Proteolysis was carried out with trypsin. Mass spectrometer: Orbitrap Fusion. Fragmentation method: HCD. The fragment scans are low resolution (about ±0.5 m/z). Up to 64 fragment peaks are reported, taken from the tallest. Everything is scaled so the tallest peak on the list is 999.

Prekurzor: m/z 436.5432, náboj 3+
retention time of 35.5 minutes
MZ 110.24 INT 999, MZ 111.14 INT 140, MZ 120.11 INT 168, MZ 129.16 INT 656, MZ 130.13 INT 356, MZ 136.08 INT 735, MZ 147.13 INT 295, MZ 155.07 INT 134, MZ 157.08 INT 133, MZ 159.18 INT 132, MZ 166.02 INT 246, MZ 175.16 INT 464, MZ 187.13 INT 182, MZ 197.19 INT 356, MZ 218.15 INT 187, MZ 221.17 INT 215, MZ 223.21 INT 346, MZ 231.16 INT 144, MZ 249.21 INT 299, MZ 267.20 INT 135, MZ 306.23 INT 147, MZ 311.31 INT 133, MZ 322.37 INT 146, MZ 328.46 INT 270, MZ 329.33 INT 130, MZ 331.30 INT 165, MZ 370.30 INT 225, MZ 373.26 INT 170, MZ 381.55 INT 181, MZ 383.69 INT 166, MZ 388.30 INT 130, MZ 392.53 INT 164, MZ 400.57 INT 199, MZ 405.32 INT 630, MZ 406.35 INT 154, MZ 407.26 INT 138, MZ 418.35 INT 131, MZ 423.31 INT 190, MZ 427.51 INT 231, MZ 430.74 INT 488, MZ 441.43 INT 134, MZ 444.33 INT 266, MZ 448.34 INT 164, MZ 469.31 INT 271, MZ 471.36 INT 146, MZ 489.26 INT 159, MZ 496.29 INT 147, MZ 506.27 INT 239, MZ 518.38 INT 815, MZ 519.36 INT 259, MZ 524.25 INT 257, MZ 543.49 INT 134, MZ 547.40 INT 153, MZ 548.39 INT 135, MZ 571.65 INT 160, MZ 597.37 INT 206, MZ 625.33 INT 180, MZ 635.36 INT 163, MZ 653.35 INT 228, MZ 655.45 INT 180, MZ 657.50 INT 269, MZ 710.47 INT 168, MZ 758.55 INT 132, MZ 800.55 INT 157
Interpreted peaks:
| m/z | ion |
|---|---|
| 175.16 | y1 |
| 306.23 | y2 |
| 405.32 | y3 |
| 518.38 | y4 |
| 655.45 | y5 |
| 328.46 | y5++ |
| 543.49 | y9++ |
| 223.21 | b2 |
| 524.25 | b5 |
| 653.35 | b6 |
| 388.30 | y3-NH3 |
| 506.27 | b5-H2O |
| 430.74 | precursor-H2O+++ |
| 110.24 | H immonium |
| 406.35 | y3 isotope |
| 519.36 | y4 isotope |
What it could be: {"[+27.9949]-HGVSDEHIVMR": "80%", "something else": "20%"}
Observed mass: 1306.608 Da